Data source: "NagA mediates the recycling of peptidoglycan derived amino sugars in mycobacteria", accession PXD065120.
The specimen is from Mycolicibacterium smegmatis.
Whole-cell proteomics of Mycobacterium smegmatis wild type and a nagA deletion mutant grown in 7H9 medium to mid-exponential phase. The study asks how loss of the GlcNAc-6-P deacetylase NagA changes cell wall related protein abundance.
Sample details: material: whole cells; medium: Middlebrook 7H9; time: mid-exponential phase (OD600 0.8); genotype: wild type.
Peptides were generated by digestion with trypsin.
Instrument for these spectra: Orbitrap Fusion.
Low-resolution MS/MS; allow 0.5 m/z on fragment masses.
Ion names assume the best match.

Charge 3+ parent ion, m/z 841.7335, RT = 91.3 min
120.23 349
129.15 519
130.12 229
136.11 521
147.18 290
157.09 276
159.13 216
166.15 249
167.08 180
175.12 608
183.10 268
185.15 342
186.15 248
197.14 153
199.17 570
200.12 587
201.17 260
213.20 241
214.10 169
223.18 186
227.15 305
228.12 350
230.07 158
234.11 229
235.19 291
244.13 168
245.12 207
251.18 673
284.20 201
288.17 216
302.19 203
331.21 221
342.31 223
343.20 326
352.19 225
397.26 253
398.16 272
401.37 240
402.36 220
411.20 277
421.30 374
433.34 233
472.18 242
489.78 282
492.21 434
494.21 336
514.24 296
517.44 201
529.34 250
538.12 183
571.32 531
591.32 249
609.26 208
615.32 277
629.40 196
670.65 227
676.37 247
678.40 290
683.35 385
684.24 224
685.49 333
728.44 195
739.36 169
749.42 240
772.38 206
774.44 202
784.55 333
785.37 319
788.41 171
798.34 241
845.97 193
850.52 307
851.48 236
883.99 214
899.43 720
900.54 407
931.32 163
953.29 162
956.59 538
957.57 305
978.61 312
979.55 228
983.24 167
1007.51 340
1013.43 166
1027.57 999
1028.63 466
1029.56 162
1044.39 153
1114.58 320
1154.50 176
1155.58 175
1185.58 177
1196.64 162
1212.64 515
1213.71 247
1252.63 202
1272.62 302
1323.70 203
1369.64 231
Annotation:
y8: 1027.57
y7: 899.43
y1: 175.12
imm Y: 136.11
y8 iso1: 1028.63
y7 iso1: 900.54
y5: 683.35
y3: 421.30
imm F: 120.23
b9: 1007.51
y12++: 685.49
y9: 1114.58
y11: 1272.62
y8++: 514.24
y1-H2O: 157.09
b5-H2O: 591.32
y6: 798.34
y12: 1369.64
b3: 352.19
y5 iso1: 684.24
y5++: 342.31
b5: 609.26
y10: 1185.58
b10: 1154.50
y21++: 1196.64
ID: MGYKEIEVGFPSASQTDFDFVR - 99%
PTMs: none; Calculated mass: 2522.1788 Da; Precursor mass error: -0.0 ppm; Cleavages seen: 14 of 21; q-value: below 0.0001; Source protein: 2-isopropylmalate synthase (leuA, I7GGA0); Position in protein: 103-124; Species: Mycolicibacterium smegmatis; Precursor neutral mass: 2522.179 Da